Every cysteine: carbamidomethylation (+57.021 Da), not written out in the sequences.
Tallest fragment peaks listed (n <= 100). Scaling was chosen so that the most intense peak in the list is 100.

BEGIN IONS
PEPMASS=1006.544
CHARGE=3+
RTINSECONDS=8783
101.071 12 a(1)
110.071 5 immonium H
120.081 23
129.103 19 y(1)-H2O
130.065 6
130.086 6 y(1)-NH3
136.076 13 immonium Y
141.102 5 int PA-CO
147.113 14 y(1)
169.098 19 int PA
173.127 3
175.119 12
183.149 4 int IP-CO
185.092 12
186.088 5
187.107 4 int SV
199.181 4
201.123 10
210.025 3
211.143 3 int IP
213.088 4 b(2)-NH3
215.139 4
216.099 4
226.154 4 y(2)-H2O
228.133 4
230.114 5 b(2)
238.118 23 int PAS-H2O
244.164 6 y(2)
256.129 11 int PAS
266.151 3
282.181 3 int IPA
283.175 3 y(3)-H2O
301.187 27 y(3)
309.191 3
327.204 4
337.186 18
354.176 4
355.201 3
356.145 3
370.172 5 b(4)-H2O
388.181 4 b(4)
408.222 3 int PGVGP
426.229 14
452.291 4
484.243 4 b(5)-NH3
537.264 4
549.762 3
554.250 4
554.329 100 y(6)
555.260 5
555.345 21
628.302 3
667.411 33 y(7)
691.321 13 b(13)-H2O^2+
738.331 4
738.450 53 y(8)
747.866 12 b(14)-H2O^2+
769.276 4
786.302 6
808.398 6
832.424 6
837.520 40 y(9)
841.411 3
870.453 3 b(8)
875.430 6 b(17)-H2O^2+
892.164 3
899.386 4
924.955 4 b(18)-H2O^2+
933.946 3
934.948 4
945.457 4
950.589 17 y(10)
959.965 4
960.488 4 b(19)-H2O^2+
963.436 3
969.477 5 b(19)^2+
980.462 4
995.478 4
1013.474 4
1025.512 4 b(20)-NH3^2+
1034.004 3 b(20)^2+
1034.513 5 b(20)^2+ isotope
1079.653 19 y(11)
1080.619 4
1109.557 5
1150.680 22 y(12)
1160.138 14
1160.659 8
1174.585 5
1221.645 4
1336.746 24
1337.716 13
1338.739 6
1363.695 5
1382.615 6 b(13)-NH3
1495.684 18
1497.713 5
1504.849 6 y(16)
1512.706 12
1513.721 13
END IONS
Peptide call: QTSAILQQHYGGDIPASVAELVALPGVGPK via the M+1 peak
ID confidence: moderate, 75%
Not ruled out: QTSAILQ[Deamidated]QHYGGDIPASVAELVALPGVGPK (very low, 5%); QTSAILQQ[Deamidated]HYGGDIPASVAELVALPGVGPK (very low, 5%)
Organism: Homo sapiens

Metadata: Organism(s): Homo sapiens. Cleavage enzyme: trypsin. These are HCD spectra.